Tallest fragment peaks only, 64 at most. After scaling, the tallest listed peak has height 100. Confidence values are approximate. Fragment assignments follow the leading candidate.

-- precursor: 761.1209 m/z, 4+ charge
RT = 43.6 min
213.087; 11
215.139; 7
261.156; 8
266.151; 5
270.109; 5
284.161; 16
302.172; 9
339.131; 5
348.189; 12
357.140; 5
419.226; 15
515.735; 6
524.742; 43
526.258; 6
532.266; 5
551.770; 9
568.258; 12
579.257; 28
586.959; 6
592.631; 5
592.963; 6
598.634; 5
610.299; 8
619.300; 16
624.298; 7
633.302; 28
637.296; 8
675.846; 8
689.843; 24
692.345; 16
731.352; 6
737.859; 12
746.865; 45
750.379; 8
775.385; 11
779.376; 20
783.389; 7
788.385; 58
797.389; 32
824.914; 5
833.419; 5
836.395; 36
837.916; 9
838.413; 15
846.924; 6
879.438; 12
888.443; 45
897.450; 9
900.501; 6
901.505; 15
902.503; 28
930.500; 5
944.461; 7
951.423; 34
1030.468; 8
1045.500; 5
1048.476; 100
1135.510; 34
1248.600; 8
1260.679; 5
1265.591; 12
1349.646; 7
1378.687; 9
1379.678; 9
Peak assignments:
213.087: int PD
215.139: int TI
261.156: y_3
266.151: b_2-H2O
270.109: int PDG
284.161: b_2
302.172: int TVT
348.189: y_4
357.140: int SPDG
419.226: y_5
515.735: y_11-H2O++
524.742: y_11++
551.770: b_10++
568.258: y_12++
579.257: y_6
598.634: b_16+++
624.298: b_11-H2O++
633.302: b_11++
637.296: b_5
689.843: b_12++
692.345: y_7
737.859: b_13-H2O++
746.865: b_13++
750.379: b_6
775.385: y_16++
779.376: y_8
788.385: b_14-H2O++
797.389: b_14++
836.395: y_9
837.916: b_15-H2O++
838.413: b_15-NH3++
846.924: b_15++
888.443: b_16-H2O++
897.450: b_16++
944.461: b_8
951.423: y_10
1030.468: y_11-H2O
1045.500: b_9
1048.476: y_11
1135.510: y_12
1248.600: y_13
1265.591: b_11
1349.646: y_14
1378.687: b_12
1379.678: b_12 iso1
Sequence: [+42.0106]-LQTDHIGHTGYINTVTISPDGSLC[+57.0215]ASGGK
P(correct): 70%
Precursor neutral mass: 3040.454 Da

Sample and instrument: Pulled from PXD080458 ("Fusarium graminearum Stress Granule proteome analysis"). The origin of the sample is Fusarium graminearum. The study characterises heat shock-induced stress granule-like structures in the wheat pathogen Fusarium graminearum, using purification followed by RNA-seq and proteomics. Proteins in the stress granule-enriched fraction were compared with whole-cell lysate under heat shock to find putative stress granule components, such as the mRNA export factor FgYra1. Conditions of this sample: extract: stress granule-enriched fraction. Digest: trypsin. MS instrument: Q Exactive.